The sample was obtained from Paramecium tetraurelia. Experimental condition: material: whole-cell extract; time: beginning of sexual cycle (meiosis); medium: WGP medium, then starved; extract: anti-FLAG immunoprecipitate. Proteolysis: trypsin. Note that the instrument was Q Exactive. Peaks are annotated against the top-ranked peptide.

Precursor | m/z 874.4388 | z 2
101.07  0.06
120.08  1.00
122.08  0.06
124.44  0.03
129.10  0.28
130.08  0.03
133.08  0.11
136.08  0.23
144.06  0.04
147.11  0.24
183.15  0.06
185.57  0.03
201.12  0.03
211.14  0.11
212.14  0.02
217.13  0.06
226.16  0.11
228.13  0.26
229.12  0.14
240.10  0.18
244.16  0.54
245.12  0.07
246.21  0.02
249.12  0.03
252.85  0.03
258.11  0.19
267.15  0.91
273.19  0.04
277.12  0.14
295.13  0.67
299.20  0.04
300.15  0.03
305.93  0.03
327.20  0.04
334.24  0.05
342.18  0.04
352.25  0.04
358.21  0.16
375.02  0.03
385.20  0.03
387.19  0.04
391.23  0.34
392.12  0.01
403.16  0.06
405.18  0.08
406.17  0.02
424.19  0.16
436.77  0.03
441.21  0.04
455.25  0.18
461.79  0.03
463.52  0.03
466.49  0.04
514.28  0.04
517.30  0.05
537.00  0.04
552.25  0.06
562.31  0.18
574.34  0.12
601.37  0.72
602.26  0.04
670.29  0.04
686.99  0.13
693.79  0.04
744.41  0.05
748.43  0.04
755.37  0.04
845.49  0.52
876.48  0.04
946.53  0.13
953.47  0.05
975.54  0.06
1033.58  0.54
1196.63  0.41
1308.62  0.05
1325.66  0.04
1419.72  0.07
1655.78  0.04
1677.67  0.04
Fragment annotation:
244.16 → y2
391.23 → y3
601.37 → y5
748.43 → y6
845.49 → y7
946.53 → y8
1033.58 → y9
1196.63 → y10
424.19 → b3
552.25 → b4
226.16 → y2-H2O
406.17 → b3-H2O
267.15 → a2
183.15 → int. PL-CO
211.14 → int. PL
240.10 → int. EQ-H2O
249.12 → int. FE-CO
258.11 → int. EQ
277.12 → int. FE
342.18 → int. PFP
358.21 → int. FPL
405.18 → int. FEQ
101.07 → immonium Q
120.08 → immonium F
Possible peptides: {"FFEQYSTPFPLFPK": "98%"}
Calculated mass: 1746.8657 Da; Precursor mass error: -1.5 ppm; Backbone bonds with an ion: 9 of 13; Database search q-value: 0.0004; Protein match: Major vault protein (GSPATT00028751001, A0BGP9); Position in protein: 97-110; Taxon: Paramecium tetraurelia